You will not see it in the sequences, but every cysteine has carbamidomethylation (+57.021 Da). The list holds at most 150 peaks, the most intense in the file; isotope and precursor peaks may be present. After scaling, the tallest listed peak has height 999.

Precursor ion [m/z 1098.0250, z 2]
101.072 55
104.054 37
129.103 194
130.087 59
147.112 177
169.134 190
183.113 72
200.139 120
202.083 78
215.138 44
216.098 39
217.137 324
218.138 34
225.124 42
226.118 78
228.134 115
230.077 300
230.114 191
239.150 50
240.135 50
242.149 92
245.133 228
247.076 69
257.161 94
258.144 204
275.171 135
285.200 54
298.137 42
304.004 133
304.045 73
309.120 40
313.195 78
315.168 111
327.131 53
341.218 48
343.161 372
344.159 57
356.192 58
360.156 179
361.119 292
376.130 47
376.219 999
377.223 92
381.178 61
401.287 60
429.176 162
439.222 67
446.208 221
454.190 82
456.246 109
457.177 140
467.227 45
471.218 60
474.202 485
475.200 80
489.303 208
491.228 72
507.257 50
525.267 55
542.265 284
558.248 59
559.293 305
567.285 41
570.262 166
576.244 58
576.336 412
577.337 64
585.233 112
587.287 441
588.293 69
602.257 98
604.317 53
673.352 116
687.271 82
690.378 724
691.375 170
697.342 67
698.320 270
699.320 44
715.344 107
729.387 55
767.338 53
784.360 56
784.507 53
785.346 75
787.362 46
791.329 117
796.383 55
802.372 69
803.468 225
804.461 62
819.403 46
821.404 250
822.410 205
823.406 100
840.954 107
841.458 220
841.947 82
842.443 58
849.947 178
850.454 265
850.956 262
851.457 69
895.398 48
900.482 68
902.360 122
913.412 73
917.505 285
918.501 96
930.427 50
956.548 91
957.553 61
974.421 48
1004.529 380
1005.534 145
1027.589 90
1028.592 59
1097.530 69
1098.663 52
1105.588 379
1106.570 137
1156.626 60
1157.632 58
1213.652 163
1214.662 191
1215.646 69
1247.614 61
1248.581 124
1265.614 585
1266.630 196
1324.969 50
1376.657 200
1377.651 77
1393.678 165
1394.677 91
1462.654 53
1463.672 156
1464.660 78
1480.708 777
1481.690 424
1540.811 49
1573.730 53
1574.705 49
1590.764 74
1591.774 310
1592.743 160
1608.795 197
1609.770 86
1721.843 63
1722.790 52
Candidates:
  LMDNLQSQCTSNINSITQK (0.99)
Mass error: -0.2 ppm
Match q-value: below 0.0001
From protein: Aminotransferase (aspC, A0AAI8QGV5)
Species: Helicobacter cinaedi
Neutral mass: 2194.035 Da
Peak labels: y1+ 147.112, y2+ 275.171, y3+ 376.219, y4+ 489.303, y5+ 576.336, y6+ 690.378, y7+ 803.468, y8+ 917.505, y9+ 1004.529, y10+ 1105.588, y11+ 1265.614, y12+ 1393.678, y12++ 697.342, y13+ 1480.708, y15+ 1721.843, b2+ 245.133, b3+ 360.156, b4+ 474.202, b5+ 587.287, b6+ 715.344, b7+ 802.372, b8+ 930.427, y1-H2O+ 129.103, y1-NH3+ 130.087, y2-H2O+ 257.161, y2-NH3+ 258.144, y6-NH3+ 673.352, y8-NH3+ 900.482, y11-H2O+ 1247.614, y11-NH3+ 1248.581, y12-NH3+ 1376.657, y13-NH3+ 1463.672, y14-H2O+ 1590.764, y14-NH3++ 796.383, b4-NH3+ 457.177, b5-NH3+ 570.262, b6-NH3+ 698.320, b7-H2O+ 784.360, b7-NH3+ 785.346, b8-NH3+ 913.412, a2+ 217.137, a4+ 446.208, a5+ 559.293, NL-CO internal 200.139, SN internal 202.083, IT internal 215.138, QS internal 216.098, NL internal 228.134, DN internal 230.077, TQ internal 230.114, LQ internal 242.149, MD internal 247.076, SNI internal 315.168, DNL internal 343.161, QSQ internal 344.159, NLQ internal 356.192, MDN internal 361.119, SQC internal 376.130, DNLQ internal 471.218, imm Q 101.072, imm M 104.054, a2+ isotope 218.138, y3+ isotope 377.223, y5+ isotope 577.337, b5+ isotope 588.293, b6-NH3+ isotope 699.320, y8+ isotope 918.501, y9+ isotope 1005.534, y12-NH3+ isotope 1377.651, y12+ isotope 1394.677

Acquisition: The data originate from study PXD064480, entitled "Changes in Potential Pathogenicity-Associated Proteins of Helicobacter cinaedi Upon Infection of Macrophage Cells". organism=Helicobacter cinaedi CCUG 18818 = ATCC BAA-847. Sample conditions: strain: ATCC BAA-847. Enzymatic digestion was performed using trypsin. For these measurements the instrument was Q Exactive HF.